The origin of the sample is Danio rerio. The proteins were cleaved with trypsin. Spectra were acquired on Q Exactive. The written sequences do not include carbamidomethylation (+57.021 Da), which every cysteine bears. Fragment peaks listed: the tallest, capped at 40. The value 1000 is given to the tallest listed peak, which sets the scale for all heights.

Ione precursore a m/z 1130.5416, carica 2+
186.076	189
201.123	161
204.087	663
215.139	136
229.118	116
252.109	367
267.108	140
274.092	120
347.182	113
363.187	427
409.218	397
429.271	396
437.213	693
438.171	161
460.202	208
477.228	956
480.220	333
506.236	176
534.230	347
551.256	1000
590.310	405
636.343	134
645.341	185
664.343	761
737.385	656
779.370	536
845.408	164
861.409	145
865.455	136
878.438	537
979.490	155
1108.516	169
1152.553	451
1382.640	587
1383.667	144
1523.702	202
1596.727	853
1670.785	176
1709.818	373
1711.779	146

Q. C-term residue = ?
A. It is lysine (K).

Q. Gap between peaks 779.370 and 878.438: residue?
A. The peaks are 99.068 apart, matching valine (V) with residue mass 99.068.

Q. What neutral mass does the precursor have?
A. That works out to 2259.069 Da: (m/z − 1.00728) × 2.

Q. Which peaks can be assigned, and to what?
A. VT internal 201.123; ID internal 229.118; HN internal 252.109; EH internal 267.108; y3 363.187; a4 409.218; b4 437.213; GEHN internal 438.171; y4-NH3 460.202; y4 477.228; HNID internal 480.220; b5-NH3 534.230; b5 551.256; y5 590.310; a6 636.343; b6 664.343; y6 737.385; b7 779.370; b8-NH3 861.409; y7 865.455; b8 878.438; b9 979.490; b10 1108.516; y10 1152.553; y12 1382.640; b14 1523.702; y14 1596.727; b15 1670.785; y15 1709.818

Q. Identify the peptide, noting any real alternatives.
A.
  LGEHNIDVTEGTEQFINSEK | confident

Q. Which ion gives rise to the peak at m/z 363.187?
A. m/z: 363.187 | Ion: y3 | Description: the last 3 residues (SEK), charge 1+

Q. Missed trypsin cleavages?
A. Count: 0.

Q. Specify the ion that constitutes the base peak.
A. Peak m/z 551.256 -> b5: the first 5 residues (LGEHN), charge 1+.